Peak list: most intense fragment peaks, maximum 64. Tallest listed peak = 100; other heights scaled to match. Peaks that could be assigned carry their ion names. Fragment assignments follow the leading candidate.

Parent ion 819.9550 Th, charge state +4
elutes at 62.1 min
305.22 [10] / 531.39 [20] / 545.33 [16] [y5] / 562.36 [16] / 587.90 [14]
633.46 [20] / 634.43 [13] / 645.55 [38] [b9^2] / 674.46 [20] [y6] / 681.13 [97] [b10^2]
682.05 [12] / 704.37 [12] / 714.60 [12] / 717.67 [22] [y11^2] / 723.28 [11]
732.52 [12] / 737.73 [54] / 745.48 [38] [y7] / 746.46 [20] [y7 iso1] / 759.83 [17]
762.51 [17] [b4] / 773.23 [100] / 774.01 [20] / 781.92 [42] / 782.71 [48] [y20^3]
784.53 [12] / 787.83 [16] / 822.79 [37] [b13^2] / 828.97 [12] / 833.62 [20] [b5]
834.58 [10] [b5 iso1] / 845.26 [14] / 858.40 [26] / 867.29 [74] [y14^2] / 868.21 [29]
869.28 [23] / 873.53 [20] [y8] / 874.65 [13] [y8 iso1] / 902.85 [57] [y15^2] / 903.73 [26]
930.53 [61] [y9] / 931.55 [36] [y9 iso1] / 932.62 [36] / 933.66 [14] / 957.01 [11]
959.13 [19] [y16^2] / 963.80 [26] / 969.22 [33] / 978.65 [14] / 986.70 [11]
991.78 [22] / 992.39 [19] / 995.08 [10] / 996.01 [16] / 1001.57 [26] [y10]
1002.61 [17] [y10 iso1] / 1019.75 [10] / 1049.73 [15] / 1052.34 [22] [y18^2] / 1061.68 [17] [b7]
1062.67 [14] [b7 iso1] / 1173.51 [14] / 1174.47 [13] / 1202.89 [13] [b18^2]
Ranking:
#1 [+304.2054]-LESQAVELDALAVAEK[+304.2054]AGQAEAEGLR (confidence 0.99)
Formula: C127[13C]14H238N38[15N]2O48
Calculated mass: 3275.7823 Da
Explained intensity: 49%
Cleavages seen: 17 of 25
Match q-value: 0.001
Measured neutral mass: 3275.791 Da

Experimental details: organism=Rattus rattus. The sample: material: INS-1E insulinoma cells; strain: INS-1E. Peptides were generated by digestion with trypsin. Which instrument and fragmentation? LTQ Orbitrap Velos and CID. Fragment masses are of low resolution, good to about 0.5 m/z.